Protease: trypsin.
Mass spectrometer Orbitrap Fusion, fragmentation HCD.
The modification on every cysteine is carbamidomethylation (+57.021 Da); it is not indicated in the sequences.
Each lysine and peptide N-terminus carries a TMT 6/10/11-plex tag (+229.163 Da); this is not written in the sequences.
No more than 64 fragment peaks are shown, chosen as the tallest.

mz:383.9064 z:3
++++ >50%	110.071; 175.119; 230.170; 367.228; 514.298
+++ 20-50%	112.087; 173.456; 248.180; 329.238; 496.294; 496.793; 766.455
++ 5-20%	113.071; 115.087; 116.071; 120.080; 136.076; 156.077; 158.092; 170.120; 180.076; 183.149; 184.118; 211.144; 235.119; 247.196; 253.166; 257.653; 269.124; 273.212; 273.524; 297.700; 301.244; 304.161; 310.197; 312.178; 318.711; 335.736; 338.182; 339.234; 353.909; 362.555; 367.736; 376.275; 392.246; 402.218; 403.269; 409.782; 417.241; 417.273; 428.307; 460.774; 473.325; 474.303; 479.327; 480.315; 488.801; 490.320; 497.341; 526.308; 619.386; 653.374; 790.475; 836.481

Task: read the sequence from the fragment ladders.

Precursor m/z 383.9064, charge 3+, neutral mass 1148.697 Da.

We read the y series from the C-terminus, starting from water plus a proton (19.018):
y1 175.119: +156.101 = R
y2 304.161: +129.042 = E
y4 514.298: +210.137 = a gap that could be L/I + P
From the final y ion to the full peptide (MH+): 635.41 = a gap (residues unknown)

With a proton (1.007) as the starting point, the b ladder from the N-terminus reads:
b1 367.228: +366.221 = H with the terminal +229.16
b2 480.315: +113.087 = L/I

Joining the ladders at b 480.315 and y 514.298: 156.10 = R

These singly charged ions give only part of the sequence: HLR<210.137>ER. Each L may be isoleucine.

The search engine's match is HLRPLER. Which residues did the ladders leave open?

- PL: calculated 210.137, observed 210.137
The peptide's calculated mass is 1148.698 Da.

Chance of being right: 99%
Peak identities: y1 at 175.119, y2 at 304.161, y4 at 514.298, y4^2 at 257.653, y6^2 at 392.246, b1 at 367.228, b1^2 at 184.118, b2 at 480.315, b3^2 at 318.711, y1-NH3 at 158.092, y5-NH3 at 653.374, y6-NH3 at 766.455, b3-NH3 at 619.386, b3-NH3^2 at 310.197, a1 at 339.234, int PL-CO at 183.149, int PL at 211.144, imm(H) at 110.071, imm(R-NH3) at 112.087, intact tag at 230.170